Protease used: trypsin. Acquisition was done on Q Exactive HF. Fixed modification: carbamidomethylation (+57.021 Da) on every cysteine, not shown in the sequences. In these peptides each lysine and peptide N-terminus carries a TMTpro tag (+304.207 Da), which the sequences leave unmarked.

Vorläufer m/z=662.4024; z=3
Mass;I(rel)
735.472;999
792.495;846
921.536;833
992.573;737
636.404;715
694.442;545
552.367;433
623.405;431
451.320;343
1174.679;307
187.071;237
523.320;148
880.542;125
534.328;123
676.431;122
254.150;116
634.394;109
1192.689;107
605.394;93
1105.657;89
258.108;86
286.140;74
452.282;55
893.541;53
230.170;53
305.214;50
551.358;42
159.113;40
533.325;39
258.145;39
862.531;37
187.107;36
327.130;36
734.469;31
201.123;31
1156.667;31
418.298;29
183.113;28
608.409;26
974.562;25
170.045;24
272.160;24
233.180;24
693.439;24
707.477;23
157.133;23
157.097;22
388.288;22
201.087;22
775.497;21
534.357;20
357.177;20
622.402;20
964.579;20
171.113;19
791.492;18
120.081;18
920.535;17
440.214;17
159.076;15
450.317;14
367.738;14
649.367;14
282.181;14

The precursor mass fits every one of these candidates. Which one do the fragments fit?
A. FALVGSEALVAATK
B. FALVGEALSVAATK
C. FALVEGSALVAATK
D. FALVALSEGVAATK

Answer: B
How many b and y ions does each candidate match? 10 for A, 14 for B, 10 for C and 9 for D.

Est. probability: 99%
Fragment assignments: y1 at 451.320; y2 at 552.367; y3 at 623.405; y4 at 694.442; y6 at 880.542; b1 at 452.282; b2 at 523.320; b3 at 636.404; b4 at 735.472; b5 at 792.495; b6 at 921.536; b7 at 992.573; b8 at 1105.657; b9 at 1192.689; y2-H2O at 534.357; y3-H2O at 605.394; y4-H2O at 676.431; y5-H2O at 775.497; y6-H2O at 862.531; b7-H2O at 974.562; b9-H2O at 1174.679; a3 at 608.409; a4 at 707.477; a6 at 893.541; a7 at 964.579; int(VG) at 157.097; int(GE-CO) at 159.076; int(SV-CO) at 159.113; int(VA) at 171.113; int(LS-H2O) at 183.113; int(GE) at 187.071; int(SV) at 187.107; int(EA) at 201.087; int(LS) at 201.123; int(ALS-H2O) at 254.150; int(GEA) at 258.108; int(SVA) at 258.145; int(ALS) at 272.160; int(VGE) at 286.140; int(VGEA) at 357.177; F immonium at 120.081; cleaved tag at 305.214